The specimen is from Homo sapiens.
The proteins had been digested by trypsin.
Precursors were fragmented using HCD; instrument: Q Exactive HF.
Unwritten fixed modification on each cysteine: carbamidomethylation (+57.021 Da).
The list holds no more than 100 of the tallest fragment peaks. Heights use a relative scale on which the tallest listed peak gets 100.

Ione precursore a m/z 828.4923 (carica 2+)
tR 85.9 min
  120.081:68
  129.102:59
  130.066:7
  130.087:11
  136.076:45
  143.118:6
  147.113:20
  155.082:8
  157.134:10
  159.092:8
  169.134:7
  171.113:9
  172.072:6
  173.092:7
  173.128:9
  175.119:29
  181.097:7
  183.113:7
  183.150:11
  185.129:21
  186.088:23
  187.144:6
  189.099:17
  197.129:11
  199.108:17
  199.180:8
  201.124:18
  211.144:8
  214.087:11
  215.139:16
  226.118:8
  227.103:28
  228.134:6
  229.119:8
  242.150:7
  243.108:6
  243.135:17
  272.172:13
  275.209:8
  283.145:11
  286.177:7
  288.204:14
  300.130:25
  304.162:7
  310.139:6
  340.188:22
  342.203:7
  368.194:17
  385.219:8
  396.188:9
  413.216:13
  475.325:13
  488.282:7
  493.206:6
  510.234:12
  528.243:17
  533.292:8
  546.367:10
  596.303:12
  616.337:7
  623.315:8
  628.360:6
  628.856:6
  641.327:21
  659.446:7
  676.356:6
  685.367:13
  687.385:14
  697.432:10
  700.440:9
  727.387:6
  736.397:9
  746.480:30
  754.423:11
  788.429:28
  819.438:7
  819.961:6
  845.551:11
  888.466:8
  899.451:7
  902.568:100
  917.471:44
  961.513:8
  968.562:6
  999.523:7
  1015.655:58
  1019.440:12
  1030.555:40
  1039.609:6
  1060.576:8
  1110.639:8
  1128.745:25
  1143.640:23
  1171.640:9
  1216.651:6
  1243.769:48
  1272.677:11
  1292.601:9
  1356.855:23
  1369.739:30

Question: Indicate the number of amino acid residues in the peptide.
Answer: 17 residues long.

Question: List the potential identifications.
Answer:
1) GGGQLDLLGVSLASLKK, very high, 99%

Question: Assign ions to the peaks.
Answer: 129.10 -> y1-18, 130.09 -> y1-17, 147.11 -> y1, 172.07 -> b3, 243.11 -> int. GGQ, 275.21 -> y2, 300.13 -> b4, 342.20 -> int. LDL, 385.22 -> a5, 396.19 -> b5-17, 413.22 -> b5, 475.33 -> y4, 510.23 -> b6-18, 528.24 -> b6, 546.37 -> y5, 623.32 -> b7-18, 641.33 -> b7, 659.45 -> y6, 736.40 -> b8-18, 746.48 -> y7, 754.42 -> b8, 845.55 -> y8, 902.57 -> y9, 1015.66 -> y10, 1128.75 -> y11, 1243.77 -> y12, 1356.86 -> y13

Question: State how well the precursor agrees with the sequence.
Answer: A theoretical m/z of 828.4882 puts the error at +5.0 ppm.

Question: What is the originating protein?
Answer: Chromosome transmission fidelity protein 18 homolog (CHTF18, Q8WVB6), residues 212 to 228.